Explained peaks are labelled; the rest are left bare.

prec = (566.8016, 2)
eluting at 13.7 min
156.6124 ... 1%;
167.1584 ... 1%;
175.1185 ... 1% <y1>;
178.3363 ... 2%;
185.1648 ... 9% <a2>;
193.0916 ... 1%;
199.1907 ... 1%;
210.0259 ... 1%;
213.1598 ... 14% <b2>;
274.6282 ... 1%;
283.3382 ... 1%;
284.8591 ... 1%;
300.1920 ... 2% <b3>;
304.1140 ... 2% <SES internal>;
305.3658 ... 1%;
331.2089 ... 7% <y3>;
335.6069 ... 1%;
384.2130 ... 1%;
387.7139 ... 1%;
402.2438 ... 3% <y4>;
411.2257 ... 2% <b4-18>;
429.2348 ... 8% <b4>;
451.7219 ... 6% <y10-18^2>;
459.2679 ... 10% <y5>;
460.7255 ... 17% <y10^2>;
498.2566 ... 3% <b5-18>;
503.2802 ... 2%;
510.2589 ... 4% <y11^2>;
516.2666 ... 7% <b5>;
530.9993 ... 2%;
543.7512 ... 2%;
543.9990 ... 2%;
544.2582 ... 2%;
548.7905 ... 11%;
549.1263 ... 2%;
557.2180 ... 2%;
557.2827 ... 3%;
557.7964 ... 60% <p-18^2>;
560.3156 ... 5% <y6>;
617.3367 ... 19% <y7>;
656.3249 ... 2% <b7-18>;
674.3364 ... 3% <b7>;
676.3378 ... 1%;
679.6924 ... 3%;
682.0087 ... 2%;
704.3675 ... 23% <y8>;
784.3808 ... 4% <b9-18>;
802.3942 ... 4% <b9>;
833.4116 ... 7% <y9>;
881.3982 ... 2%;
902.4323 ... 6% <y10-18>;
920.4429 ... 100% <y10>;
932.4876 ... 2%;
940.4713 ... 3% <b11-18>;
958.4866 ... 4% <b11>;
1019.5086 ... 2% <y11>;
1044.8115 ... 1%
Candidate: IVSESGTGAGVR
Probability correct: 0.99
Alternatives: none
Mods: none | Calculated mass: 1131.5884 Da | Error: +0.2 ppm | Bonds covered: 10 of 11 | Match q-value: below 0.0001 | Protein match: Alanine--tRNA ligase (alaS, P67010) | Residues: 683-694 | Species: Staphylococcus aureus | Order not shown by the fragments: G10-V11

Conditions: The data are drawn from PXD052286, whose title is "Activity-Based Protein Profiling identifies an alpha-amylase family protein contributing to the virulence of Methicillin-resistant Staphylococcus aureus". Sample source (organism): Staphylococcus aureus. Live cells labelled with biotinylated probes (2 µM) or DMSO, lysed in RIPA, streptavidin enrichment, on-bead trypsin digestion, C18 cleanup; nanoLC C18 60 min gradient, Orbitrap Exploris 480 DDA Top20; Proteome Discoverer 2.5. Experimental condition: strain: USA300 JE2; material: cells; medium: tryptic soy agar with 100 mM MgCl2; time: 24 h growth; extract: streptavidin enrichment of probe-labelled proteins. The digestion used trypsin. Fragmentation used: CID.